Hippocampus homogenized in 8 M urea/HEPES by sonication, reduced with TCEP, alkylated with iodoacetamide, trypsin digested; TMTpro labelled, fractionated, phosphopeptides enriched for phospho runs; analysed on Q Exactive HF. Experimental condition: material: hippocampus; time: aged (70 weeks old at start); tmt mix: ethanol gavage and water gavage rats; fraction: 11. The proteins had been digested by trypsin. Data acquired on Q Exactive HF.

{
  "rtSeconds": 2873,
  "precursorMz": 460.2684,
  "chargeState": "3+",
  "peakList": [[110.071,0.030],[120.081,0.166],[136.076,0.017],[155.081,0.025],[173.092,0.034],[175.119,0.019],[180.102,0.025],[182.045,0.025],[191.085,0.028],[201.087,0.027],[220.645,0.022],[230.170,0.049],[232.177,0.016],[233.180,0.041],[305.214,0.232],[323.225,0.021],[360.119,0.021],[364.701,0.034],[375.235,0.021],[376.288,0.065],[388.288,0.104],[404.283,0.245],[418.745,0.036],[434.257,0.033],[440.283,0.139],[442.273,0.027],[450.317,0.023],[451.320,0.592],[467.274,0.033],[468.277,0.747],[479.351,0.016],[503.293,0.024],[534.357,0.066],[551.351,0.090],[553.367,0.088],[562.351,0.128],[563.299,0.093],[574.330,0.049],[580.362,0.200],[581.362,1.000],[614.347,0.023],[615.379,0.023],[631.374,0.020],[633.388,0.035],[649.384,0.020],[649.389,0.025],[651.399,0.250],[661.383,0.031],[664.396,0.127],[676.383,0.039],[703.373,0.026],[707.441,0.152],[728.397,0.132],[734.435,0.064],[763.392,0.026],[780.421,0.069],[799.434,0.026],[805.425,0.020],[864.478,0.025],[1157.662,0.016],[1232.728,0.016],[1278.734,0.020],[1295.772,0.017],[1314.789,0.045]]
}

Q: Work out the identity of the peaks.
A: 451.320: y1, 580.362: y2, 651.399: y3, 442.273: b1, 728.397: b4, 364.701: b4^2, 799.434: b5, 562.351: y2-H2O, 633.388: y3-H2O, 734.435: y4-H2O, 110.071: imm. H, 305.214: intact tag

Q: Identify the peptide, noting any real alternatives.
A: [TMTpro]-HQGTAEK[TMTpro] (90%)

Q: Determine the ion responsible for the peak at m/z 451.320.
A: The annotation at m/z 451.320 is y1, which stands for the last residue (K), charge 1+.

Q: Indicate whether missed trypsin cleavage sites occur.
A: There are none.